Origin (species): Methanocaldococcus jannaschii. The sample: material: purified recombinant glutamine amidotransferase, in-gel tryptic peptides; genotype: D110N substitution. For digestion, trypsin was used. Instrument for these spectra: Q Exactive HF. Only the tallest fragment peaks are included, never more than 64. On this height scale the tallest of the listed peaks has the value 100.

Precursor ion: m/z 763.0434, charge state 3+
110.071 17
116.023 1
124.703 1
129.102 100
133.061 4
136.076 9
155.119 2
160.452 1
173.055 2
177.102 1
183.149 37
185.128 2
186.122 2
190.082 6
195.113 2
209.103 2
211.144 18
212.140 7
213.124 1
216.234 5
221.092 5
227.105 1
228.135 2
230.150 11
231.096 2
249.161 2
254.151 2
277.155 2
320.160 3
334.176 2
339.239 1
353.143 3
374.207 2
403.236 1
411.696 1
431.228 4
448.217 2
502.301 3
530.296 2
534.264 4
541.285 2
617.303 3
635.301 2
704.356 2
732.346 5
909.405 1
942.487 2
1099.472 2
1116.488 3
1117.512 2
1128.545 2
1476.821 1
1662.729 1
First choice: TKPIYGVQFHPEVAHTEYGN
Confidence: 90%
Other candidates: -
Mods: none; Chemical formula: C105H151N27O31; Matched intensity: 29%; Bond coverage: 5 of 19; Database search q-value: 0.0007; Protein match: GMP synthase [glutamine-hydrolyzing] subunit A (guaAA, Q58970); Protein positions: 154-173; Precursor neutral mass: 2286.108 Da; Order not fixed by the main ion series: T1-K2, P3-H10, P11-E17
Peak assignments:
110.07  imm(H)
133.06  y1
136.08  imm(Y)
173.06  y2-NH3
190.08  y2
212.14  b2-H2O
213.12  b2-NH3
230.15  b2
320.16  int YGV
334.18  int IYG
339.24  int KPI
353.14  y3
374.21  int PIY
431.23  int PIYG
448.22  int YGVQ
502.30  int KPIY
530.30  int PIYGV
534.26  int PEVAH
1099.47  y10-NH3
1116.49  y10